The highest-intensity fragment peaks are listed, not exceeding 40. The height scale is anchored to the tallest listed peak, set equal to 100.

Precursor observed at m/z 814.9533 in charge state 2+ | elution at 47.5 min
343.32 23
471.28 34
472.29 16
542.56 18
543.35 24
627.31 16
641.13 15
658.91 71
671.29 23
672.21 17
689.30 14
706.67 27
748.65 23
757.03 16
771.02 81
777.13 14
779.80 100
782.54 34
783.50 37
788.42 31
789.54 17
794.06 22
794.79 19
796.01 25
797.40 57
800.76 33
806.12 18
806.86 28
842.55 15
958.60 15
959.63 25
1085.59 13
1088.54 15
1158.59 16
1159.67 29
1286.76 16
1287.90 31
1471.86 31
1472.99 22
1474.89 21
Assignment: [TMT6plex]-LQAEK[Acetyl]SRPVMQA - confident, 99%
Calculated monoisotopic mass: 1627.8919 Da; Share of listed intensity explained: 23%; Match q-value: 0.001; Protein: Nitric oxide synthase-interacting protein (NOSIP, Q9Y314); Protein positions: 290-301
Annotated peaks:
m/z 343.32: b1+
m/z 471.28: b2+
m/z 542.56: b3+
m/z 641.13: b9++
m/z 671.29: b4+
m/z 706.67: b10++
m/z 788.42: y7+
m/z 789.54: y7+ iso1
m/z 806.12: prec-H2O++
m/z 958.60: y8+
m/z 1158.59: y10+
m/z 1286.76: y11+

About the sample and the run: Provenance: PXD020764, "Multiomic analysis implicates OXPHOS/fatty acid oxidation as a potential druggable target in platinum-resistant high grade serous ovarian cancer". Derived from Homo sapiens. Conditions of this sample: material: cells; health: high grade serous ovarian cancer; extract: acetyl-lysine peptide enrichment (acetylome); multiplexed conditions: cell line pairs (platinum-sensitive and resistant), carboplatin 8 h, 24 h or vehicle, plus bridge channel. Cleaved with trypsin. Instrument used: Orbitrap Fusion. Fragmentation used: CID. The fragment scans are low resolution (about ±0.5 m/z).